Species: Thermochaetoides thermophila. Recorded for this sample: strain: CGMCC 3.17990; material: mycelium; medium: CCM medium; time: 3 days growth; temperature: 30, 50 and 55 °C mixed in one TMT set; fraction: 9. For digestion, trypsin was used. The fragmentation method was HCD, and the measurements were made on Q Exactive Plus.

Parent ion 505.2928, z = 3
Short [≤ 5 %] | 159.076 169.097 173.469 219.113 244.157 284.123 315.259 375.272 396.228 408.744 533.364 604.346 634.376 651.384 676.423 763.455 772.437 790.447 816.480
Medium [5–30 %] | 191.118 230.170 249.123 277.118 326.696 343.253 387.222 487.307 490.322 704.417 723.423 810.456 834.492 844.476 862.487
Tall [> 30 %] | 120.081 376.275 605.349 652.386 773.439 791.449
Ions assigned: y1 = 376.275; y3 = 652.386; y3++ = 326.696; y4 = 723.423; y5 = 810.456; b1 = 343.253; b2 = 490.322; b3 = 605.349; b4 = 704.417; b5 = 791.449; b6 = 862.487; y2-H2O = 487.307; y2-H2O++ = 244.157; y3-H2O = 634.376; b5-H2O = 773.439; b6-H2O = 844.476; a1 = 315.259; a4 = 676.423; a5 = 763.455; a6 = 834.492; internal SA = 159.076; internal AF-CO = 191.118; internal AF = 219.113; internal FE-CO = 249.123; internal FE = 277.118; imm F = 120.081; cleaved tag = 230.170
Best match: [TMT6plex]-IFDVSAFEK[TMT6plex] 0.99
Elemental formula: C66[13C]8H114N12[15N]2O19
Protein match: 60S ribosomal protein L22-like protein (CTHT_0052850, G0SDS8)
Location: 33-41
Protein's organism: Chaetomium thermophilum
Residues the ladder does not order: F7-E8